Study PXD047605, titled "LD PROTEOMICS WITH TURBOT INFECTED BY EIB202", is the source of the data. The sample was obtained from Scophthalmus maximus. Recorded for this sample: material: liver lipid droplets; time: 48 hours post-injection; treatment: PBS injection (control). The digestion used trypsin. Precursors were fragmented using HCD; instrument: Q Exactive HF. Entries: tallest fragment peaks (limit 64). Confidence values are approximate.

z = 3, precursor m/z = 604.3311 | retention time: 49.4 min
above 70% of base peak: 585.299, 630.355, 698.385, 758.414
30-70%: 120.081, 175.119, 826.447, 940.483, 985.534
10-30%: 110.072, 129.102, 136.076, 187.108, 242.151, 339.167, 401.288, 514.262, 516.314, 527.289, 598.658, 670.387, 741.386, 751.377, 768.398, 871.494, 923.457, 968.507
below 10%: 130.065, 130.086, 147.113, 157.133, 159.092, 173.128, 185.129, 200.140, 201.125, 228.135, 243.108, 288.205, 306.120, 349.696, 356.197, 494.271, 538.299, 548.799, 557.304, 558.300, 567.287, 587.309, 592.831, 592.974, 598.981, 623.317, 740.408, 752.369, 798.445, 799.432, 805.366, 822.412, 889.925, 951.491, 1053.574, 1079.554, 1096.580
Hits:
* RVEEALQNLQNDLLR (confidence 99%)
Formula: C76H131N25O26 | Calculated monoisotopic mass: 1809.9697 Da | Intensity explained: 76% | Cleavages seen: 11 of 14 | Observed mass: 1809.971 Da | Stretches of unproven order: R1-E4
Identified fragments: b(5)+ = 585.299 | b(6)+ = 698.385 | y(6)+ = 758.414 | y(5)+ = 630.355 | b(8)+ = 940.483 | b(7)+ = 826.447 | y(8)+ = 985.534 | y(1)+ = 175.119 | b(2)-NH3++ = 120.081 | y(7)+ = 871.494 | b(4)+ = 514.262 | a(6)+ = 670.387 | y(4)+ = 516.314 | y(3)+ = 401.288 | y(6)-NH3+ = 741.386 | precursor-NH3+++ = 598.658 | b(9)++ = 527.289 | y(8)-NH3+ = 968.507 | b(8)-NH3+ = 923.457 | int LQ = 242.151 | y(6)-H2O+ = 740.408 | int QN = 243.108 | b(6)++ = 349.696 | b(9)+ = 1053.574 | y(9)-NH3+ = 1096.580 | y(2)+ = 288.205 | int NL-CO = 200.140 | y(9)++ = 557.304 | b(5)-H2O+ = 567.287 | int AL-CO = 157.133 | a(7)+ = 798.445 | int AL = 185.129 | int NL = 228.135